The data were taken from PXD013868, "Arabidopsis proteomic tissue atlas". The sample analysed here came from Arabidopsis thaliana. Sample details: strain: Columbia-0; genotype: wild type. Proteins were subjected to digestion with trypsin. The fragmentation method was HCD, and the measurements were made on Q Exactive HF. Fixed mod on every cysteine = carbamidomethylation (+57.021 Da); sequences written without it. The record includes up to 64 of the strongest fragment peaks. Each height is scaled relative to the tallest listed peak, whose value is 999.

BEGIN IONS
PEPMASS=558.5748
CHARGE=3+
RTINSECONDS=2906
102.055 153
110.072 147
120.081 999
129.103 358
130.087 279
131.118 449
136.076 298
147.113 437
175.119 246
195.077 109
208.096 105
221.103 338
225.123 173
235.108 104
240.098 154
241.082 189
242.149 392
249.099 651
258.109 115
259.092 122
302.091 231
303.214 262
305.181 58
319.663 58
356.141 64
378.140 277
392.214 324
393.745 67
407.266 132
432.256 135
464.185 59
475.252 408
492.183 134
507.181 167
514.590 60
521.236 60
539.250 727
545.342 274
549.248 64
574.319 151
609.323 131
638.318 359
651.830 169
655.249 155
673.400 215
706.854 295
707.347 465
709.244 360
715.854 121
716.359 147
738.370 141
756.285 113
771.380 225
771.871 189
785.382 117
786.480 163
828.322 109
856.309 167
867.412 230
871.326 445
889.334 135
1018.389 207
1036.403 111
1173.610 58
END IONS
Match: EENHYTDFVM(ox)SGTK [0.99]
Chemical formula: C71H104N18O27S | Matched intensity: 45% | Order not fixed by the main ion series: N3-D7, G12-T13
Peak identities: 147.113 (y1); 305.181 (y3); 392.214 (y4); 539.250 (y5); 638.318 (y6); 319.663 (y6++); 785.382 (y7); 259.092 (b2); 889.334 (b7); 1036.403 (b8); 129.103 (y1-H2O); 130.087 (y1-NH3); 475.252 (y5-CH4SO); 521.236 (y5-H2O); 574.319 (y6-CH4SO); 241.082 (b2-H2O); 492.183 (b4-H2O); 655.249 (b5-H2O); 871.326 (b7-H2O); 1018.389 (b8-H2O); 102.055 (a1); 110.072 (imm(H)); 120.081 (imm(F)); 136.076 (imm(Y))